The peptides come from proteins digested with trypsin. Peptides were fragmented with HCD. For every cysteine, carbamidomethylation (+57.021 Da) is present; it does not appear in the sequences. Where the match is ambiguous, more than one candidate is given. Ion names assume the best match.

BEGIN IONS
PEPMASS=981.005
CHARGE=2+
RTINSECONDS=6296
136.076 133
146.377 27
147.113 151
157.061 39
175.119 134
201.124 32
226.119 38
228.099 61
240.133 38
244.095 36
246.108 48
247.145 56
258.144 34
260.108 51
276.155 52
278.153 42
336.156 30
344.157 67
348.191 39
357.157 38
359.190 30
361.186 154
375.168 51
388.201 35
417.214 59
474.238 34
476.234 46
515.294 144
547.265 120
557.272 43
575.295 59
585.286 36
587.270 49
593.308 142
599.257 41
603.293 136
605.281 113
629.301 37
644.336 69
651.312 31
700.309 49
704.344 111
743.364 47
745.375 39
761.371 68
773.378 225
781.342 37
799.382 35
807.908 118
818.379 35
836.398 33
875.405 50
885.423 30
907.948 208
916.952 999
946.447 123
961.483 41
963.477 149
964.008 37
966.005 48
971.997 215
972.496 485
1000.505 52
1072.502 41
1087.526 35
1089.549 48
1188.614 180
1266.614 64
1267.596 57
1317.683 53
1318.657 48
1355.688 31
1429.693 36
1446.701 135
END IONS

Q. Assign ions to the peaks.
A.
* 147.113 = y1 +K
* 276.155 = y2 +E
* 476.234 = y4 +EA
* 605.281 = y5 +E
* 761.371 = y6 +R
* 961.483 = y8 +SL
* 1089.549 = y9 +Q
* 1188.614 = y10 +V
* 1317.683 = y11 +E
* 1446.701 = y12 +E
* 246.108 = b3 +SSA
* 359.190 = b4 +L
* 515.294 = b5 +R
* 644.336 = b6 +E
* 773.378 = b7 +E
* 1000.505 = b9 +VQ
* 1087.526 = b10 +S
* 807.908 = b14++
* 907.948 = b16++ +AE
* 258.144 = y2-H2O
* 587.270 = y5-H2O
* 743.364 = y6-H2O
* 1429.693 = y12-NH3
* 157.061 = b2-H2O
* 228.099 = b3-H2O
* 799.382 = b14-NH3++
* 971.997 = p-H2O++
* 972.496 = p-NH3++
* 201.124 = internal SL

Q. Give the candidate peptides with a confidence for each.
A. SSALREEVQSLREEAEK 99%

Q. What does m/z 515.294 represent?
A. It is b5 at m/z 515.294: the first 5 residues (SSALR), charge 1+.

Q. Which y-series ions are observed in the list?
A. y1, y2, y4, y5, y6, y8, y9, y10, y11 and y12.